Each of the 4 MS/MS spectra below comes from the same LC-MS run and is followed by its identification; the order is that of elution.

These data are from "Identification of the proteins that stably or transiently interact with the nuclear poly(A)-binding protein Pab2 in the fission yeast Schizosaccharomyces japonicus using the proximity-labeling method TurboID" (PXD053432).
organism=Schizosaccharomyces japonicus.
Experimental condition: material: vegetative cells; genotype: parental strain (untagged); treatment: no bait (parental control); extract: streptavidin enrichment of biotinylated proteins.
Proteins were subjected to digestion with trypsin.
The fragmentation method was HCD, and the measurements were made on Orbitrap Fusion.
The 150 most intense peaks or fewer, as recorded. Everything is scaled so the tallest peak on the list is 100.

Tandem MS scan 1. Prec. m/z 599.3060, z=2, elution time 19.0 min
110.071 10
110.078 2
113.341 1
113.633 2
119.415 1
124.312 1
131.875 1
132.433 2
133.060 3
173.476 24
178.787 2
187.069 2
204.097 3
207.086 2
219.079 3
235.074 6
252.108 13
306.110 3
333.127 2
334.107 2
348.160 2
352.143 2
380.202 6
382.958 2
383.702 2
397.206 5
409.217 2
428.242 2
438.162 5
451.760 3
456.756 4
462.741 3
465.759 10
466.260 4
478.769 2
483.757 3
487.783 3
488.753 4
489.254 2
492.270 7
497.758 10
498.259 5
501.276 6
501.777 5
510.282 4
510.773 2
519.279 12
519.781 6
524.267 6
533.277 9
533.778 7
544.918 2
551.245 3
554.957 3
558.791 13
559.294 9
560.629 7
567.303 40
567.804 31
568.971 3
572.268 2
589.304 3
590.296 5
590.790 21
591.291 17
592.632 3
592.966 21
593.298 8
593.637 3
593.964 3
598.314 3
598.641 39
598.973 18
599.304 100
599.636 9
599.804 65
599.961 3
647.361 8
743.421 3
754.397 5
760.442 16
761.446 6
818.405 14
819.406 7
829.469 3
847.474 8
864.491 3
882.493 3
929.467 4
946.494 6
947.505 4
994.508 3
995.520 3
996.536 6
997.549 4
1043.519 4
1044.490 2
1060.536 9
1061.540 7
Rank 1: HNKPGLLSM(+15.99)AN (99%)
Mods: oxidation on M9
Share of listed intensity explained: 63%
Peak annotations: 599.304 prec 2+; 599.804 prec 2+ 13C; 567.303 prec-CH4SO 2+; 567.804 prec-CH4SO 2+ 13C; 590.790 prec-NH3 2+; 591.291 prec-NH3 2+ 13C; 760.442 b7; 818.405 y8; 252.108 b2; 110.071 immonium H; 497.758 b9 2+; 533.277 b10 2+; 1060.536 y10; 647.361 b6; 847.474 b8; 533.778 b10 2+ 13C; 1061.540 y10 13C; 819.406 y8 13C; 996.536 y10-CH4SO; 946.494 y9; 235.074 internal SM(+15.99); 761.446 b7 13C; 380.202 b3; 524.267 b10-H2O 2+; 498.259 b9 2+ 13C; 590.296 prec-H2O 2+; 438.162 y4; 997.549 y10-CH4SO 13C; 488.753 b9-H2O 2+; 929.467 y9-NH3; 947.505 y9 13C; 1043.519 y10-NH3; 204.097 y2; 994.508 b9; 219.079 internal M(+15.99)A; 133.060 y1; 743.421 b7-NH3; 306.110 internal SM(+15.99)A; 882.493 y9-CH4SO; 995.520 b9 13C; 829.469 b8-H2O; 551.245 y5; 489.254 b9-H2O 2+ 13C; 187.069 y2-NH3; 334.107 y3-NH3

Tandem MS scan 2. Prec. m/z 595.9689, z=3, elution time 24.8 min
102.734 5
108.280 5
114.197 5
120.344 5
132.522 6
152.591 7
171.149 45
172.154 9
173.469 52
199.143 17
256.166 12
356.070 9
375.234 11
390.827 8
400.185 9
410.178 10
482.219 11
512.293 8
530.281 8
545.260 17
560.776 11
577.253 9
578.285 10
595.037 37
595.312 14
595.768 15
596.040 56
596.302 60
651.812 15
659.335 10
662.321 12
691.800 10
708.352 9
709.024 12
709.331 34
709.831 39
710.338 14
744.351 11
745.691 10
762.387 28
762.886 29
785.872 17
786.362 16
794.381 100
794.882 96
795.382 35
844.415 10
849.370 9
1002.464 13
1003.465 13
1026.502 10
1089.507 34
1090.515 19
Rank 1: VVGIDNVSSQQM(+15.99)HTVR (99%)
Mods: oxidation on M12
Share of listed intensity explained: 52%
Peak annotations: 794.381 y14 2+; 794.882 y14 2+ 13C; 171.149 a2; 709.831 y12 2+ 13C; 795.382 y14 2+ 13C2; 1089.507 y9; 709.331 y12 2+; 1090.515 y9 13C; 785.872 y14-NH3 2+; 545.260 y9 2+; 199.143 b2; 651.812 y11 2+; 710.338 y12 2+ 13C2; 1003.465 y8 13C; 1002.464 y8; 256.166 b3; 375.234 y3; 659.335 y5; 172.154 a2 13C; 512.293 y4

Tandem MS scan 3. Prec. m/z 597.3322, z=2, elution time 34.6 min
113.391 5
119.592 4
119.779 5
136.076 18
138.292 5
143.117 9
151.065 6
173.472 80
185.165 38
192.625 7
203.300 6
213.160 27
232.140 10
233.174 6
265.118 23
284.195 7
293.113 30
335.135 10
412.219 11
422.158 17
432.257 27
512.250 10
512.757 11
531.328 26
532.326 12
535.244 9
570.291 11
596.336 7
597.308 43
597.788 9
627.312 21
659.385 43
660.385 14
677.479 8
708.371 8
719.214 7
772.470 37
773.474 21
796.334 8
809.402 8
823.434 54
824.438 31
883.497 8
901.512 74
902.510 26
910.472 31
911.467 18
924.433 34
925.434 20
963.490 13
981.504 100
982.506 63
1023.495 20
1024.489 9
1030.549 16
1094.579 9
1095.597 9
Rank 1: VIASPVGPYYK (99%)
Mods: none
Share of listed intensity explained: 36%
Peak annotations: 981.504 y9; 982.506 y9 13C; 823.434 y7; 185.165 a2; 824.438 y7 13C; 910.472 y8; 213.160 b2; 627.312 y5; 136.076 immonium Y; 963.490 y9-H2O; 412.219 y7 2+; 570.291 y4; 1094.579 y10; 284.195 b3

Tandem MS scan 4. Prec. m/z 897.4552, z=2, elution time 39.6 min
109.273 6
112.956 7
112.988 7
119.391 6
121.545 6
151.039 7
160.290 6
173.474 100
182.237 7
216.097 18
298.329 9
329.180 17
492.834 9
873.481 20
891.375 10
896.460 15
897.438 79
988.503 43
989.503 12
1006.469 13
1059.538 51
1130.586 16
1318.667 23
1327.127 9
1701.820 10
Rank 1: SQIFSTAAN(+0.98)GQTAVEIR (90%)
Mods: deamidation on N9
Share of listed intensity explained: 39%
Peak annotations: 1059.538 y10; 988.503 y9; 1318.667 y13; 873.481 y8; 216.097 b2; 329.180 b3; 1130.586 y11; 989.503 y9 13C